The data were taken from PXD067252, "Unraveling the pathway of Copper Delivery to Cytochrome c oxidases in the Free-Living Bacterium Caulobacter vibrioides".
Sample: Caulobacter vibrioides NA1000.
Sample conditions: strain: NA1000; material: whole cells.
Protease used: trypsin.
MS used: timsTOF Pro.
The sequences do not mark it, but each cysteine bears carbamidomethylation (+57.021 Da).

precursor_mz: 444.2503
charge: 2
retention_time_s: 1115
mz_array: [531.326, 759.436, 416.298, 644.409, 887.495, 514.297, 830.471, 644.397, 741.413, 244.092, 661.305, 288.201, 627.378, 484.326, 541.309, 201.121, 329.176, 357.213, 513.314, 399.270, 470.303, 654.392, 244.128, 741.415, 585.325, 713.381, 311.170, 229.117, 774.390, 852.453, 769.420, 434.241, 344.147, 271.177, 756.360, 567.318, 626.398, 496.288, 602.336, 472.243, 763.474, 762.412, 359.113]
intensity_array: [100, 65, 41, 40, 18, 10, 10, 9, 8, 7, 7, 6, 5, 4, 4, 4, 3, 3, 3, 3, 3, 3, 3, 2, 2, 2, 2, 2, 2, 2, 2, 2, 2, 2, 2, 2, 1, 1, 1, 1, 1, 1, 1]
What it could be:
#1 GADIDKLR - 99%
Chemical formula: C37H66N12O13
Error: -1.3 ppm
Share of listed intensity explained: 84%
Backbone bonds with an ion: 7 of 7
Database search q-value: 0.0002
From protein: Small ribosomal subunit protein uS3 (rpsC, B8H4E0)
Taxon: Caulobacter vibrioides
Ion assignments: 288.201 y2, 416.298 y3, 531.326 y4, 644.409 y5, 759.436 y6, 830.471 y7, 244.092 b3, 713.381 b7, 271.177 y2-NH3, 399.270 y3-NH3, 513.314 y4-H2O, 514.297 y4-NH3, 626.398 y5-H2O, 627.378 y5-NH3, 887.495 prec, 201.121 internal DI-CO, 229.117 internal DI, 244.128 internal DK, 344.147 internal DID, 357.213 internal IDK, 472.243 internal DIDK